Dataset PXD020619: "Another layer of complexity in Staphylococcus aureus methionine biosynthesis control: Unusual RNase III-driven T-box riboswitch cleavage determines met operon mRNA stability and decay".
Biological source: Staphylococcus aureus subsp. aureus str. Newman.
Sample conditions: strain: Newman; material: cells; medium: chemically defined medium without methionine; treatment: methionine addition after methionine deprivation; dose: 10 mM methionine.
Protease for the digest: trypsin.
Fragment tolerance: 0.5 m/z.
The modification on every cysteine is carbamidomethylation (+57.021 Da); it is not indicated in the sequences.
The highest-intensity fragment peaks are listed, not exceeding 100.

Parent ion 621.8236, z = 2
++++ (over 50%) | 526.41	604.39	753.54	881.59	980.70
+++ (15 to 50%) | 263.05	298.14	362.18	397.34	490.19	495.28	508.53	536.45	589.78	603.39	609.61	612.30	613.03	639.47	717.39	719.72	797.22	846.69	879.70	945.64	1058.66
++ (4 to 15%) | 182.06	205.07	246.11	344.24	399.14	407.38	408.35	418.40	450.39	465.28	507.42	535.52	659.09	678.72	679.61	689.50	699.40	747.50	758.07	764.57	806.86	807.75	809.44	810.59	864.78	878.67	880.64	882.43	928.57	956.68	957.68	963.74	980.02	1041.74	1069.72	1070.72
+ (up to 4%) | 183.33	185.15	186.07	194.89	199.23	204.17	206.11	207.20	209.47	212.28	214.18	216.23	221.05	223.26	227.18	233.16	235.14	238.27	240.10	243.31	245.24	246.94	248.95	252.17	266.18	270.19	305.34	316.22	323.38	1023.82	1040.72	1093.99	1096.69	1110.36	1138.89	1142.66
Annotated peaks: 185.15 (y_1), 298.14 (y_2), 397.34 (y_3), 526.41 (y_4), 639.47 (y_5), 753.54 (y_6), 881.59 (y_7), 980.70 (y_8), 263.05 (b_2), 362.18 (b_3), 490.19 (b_4), 604.39 (b_5), 717.39 (b_6), 945.64 (b_8), 1058.66 (b_9), 963.74 (y_8-NH3), 344.24 (b_3-H2O), 699.40 (b_6-H2O), 928.57 (b_8-NH3), 1040.72 (b_9-H2O), 235.14 (a_2), 613.03 (prec-H2O(2+)), 882.43 (y_7+i)
Peptide call: DM[Oxidation]VQNIEVLR[Label:13C(6)15N(4)] (0.99)
Explained intensity: 51%; Protein: Glucose-6-phosphate 1-dehydrogenase (zwf, A0A0H3KGM7); Residues: 187-196